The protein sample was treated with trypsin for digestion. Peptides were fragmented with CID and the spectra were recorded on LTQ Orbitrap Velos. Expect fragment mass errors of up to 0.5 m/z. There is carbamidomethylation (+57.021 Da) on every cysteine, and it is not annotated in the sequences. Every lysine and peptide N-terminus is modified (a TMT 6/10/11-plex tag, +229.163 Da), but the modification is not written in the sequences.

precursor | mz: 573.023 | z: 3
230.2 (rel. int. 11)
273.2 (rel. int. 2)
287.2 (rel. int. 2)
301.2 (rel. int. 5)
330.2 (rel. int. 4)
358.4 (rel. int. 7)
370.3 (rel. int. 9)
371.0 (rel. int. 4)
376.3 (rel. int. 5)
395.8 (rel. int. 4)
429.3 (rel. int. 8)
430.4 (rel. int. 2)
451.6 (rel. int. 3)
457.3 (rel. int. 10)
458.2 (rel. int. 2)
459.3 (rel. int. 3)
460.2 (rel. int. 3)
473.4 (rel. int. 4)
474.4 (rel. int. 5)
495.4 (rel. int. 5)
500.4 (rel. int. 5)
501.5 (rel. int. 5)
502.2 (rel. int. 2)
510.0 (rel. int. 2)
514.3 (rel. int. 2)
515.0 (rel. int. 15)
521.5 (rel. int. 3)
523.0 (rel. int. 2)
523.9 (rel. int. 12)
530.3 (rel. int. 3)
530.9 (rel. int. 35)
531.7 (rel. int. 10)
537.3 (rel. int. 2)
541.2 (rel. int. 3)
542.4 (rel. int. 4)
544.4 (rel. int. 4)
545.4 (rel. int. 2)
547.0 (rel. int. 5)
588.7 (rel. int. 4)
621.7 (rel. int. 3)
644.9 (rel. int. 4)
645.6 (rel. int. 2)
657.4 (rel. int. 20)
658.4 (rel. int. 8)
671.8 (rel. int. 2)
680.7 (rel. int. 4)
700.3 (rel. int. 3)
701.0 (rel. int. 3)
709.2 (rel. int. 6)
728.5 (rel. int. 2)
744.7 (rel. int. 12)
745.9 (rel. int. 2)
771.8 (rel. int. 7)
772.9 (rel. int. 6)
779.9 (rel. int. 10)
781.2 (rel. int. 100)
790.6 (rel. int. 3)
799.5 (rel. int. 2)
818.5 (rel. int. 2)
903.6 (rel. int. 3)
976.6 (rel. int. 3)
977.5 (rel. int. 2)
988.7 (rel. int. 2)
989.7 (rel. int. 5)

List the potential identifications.
AQLDAAQGKK
Match probability: 0.99

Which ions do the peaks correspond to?
273.2 a1; 301.2 b1; 376.3 y1; 429.3 b2; 430.4 b2 isotope; 495.4 y5^2; 530.9 y6^2; 542.4 b3; 644.9 y8^2; 657.4 b4; 658.4 b4 isotope; 728.5 b5; 790.6 y3; 799.5 b6; 989.7 y5

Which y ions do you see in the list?
y1, y3, y5, y6 and y8.

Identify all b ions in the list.
b1, b2, b3, b4, b5 and b6.

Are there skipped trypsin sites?
1, namely after K9.

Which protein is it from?
Uncharacterized protein (PCAL00307_LOCUS21780, A0A7S4EE20), residues 124 to 133.